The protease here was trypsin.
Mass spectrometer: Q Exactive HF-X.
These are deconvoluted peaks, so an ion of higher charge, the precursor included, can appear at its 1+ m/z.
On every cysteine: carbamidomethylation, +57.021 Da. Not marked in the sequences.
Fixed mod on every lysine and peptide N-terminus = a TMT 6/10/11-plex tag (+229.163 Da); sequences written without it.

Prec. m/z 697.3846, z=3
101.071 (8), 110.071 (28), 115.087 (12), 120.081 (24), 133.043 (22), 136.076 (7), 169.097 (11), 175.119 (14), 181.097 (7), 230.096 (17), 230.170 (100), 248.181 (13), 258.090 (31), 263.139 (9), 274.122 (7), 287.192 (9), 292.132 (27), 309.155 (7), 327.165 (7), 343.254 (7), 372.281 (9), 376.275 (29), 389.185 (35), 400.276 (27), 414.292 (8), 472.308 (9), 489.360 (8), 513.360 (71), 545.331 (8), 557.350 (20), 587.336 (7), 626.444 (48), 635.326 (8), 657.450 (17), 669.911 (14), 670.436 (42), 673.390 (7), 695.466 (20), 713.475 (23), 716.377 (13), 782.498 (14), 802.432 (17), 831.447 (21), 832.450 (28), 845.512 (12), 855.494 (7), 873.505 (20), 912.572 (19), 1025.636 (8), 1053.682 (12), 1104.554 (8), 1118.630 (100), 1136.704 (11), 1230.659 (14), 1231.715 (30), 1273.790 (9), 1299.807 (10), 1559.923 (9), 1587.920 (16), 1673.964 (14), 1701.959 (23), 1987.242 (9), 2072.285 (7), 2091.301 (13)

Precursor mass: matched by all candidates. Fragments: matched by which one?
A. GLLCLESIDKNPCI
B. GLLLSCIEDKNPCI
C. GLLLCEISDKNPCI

Option B. How many b and y ions does each candidate match? 9 for A, 12 for B and 9 for C.

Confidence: firm
Fragment annotation: 133.043 C(cam) immonium; 230.170 tag ion; 274.122 y2-H2O; 287.192 b1; 292.132 y2; 372.281 a2; 389.185 y3; 400.276 b2; 513.360 b3; 587.336 internal DKN; 626.444 b4; 695.466 b5-H2O; 713.475 b5; 716.377 internal EDKN; 845.512 a6; 855.494 b6-H2O; 873.505 b6; 1104.554 y7; 1230.659 b9; 1559.923 a10; 1587.920 b10; 1673.964 a11; 1701.959 b11